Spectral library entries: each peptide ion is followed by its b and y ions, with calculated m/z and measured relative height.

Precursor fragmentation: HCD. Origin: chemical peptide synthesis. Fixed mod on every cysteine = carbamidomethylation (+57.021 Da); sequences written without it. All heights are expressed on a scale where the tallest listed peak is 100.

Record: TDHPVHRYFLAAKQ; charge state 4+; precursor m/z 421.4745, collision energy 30
1) m/z 147.076 intensité 100 y1
2) m/z 209.126 intensité 6 y4++
3) m/z 217.082 intensité 21 b2
4) m/z 275.171 intensité 28 y2
5) m/z 346.208 intensité 29 y3
6) m/z 354.141 intensité 25 b3
7) m/z 385.189 intensité 9 b9+++
8) m/z 417.246 intensité 46 y4
9) m/z 422.215 intensité 20 b7++
10) m/z 443.919 intensité 13 y11+++
11) m/z 489.605 intensité 10 y12+++
12) m/z 503.746 intensité 22 b8++
13) m/z 527.948 intensité 9 y13+++
14) m/z 530.330 intensité 7 y5
15) m/z 567.314 intensité 17 y9++
16) m/z 577.281 intensité 28 b9++
17) m/z 633.823 intensité 11 b10++
18) m/z 665.375 intensité 27 y11++
19) m/z 669.341 intensité 12 b11++

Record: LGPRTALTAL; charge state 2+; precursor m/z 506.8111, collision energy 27
1) m/z 132.102 intensité 48 y1
2) m/z 171.113 intensité 3 b2
3) m/z 203.139 intensité 63 y2
4) m/z 268.166 intensité 2 b3
5) m/z 304.187 intensité 12 y3
6) m/z 355.221 intensité 4 b7++
7) m/z 405.745 intensité 25 b8++
8) m/z 421.758 intensité 2 y8++
9) m/z 424.267 intensité 2 b4
10) m/z 441.264 intensité 21 b9++
11) m/z 525.314 intensité 2 b5
12) m/z 596.352 intensité 15 b6
13) m/z 709.436 intensité 59 b7
14) m/z 810.483 intensité 100 b8
15) m/z 842.509 intensité 4 y8
16) m/z 881.520 intensité 86 b9
17) m/z 899.531 intensité 5 y9

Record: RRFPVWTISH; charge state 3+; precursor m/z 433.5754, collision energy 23
1) m/z 156.077 intensité 44 y1
2) m/z 230.643 intensité 2 b3++
3) m/z 243.109 intensité 11 y2
4) m/z 322.164 intensité 1 y5++
5) m/z 328.703 intensité 2 b5++
6) m/z 457.241 intensité 2 y4
7) m/z 472.267 intensité 7 b7++
8) m/z 528.809 intensité 19 b8++
9) m/z 572.325 intensité 100 b9++
10) m/z 643.320 intensité 4 y5

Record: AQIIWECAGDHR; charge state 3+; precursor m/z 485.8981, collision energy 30
1) m/z 175.119 intensité 13 y1
2) m/z 200.103 intensité 100 b2
3) m/z 278.135 intensité 2 y5++
4) m/z 312.178 intensité 82 y2
5) m/z 313.187 intensité 25 b3
6) m/z 358.151 intensité 9 y6++
7) m/z 422.672 intensité 9 y7++
8) m/z 427.205 intensité 2 y3
9) m/z 484.226 intensité 31 y4
10) m/z 515.712 intensité 72 y8++
11) m/z 555.263 intensité 30 y5
12) m/z 572.254 intensité 41 y9++
13) m/z 628.796 intensité 24 y10++
14) m/z 715.294 intensité 71 y6
15) m/z 844.337 intensité 68 y7
16) m/z 1030.416 intensité 60 y8
17) m/z 1143.500 intensité 2 y9

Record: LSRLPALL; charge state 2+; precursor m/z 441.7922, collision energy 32
1) m/z 132.102 intensité 29 y1
2) m/z 245.186 intensité 10 y2
3) m/z 284.184 intensité 7 b5++
4) m/z 319.703 intensité 9 b6++
5) m/z 357.224 intensité 9 b3
6) m/z 376.245 intensité 2 b7++
7) m/z 413.276 intensité 1 y4
8) m/z 470.309 intensité 9 b4
9) m/z 567.361 intensité 2 b5
10) m/z 638.398 intensité 100 b6
11) m/z 682.461 intensité 2 y6
12) m/z 751.482 intensité 39 b7
13) m/z 769.493 intensité 7 y7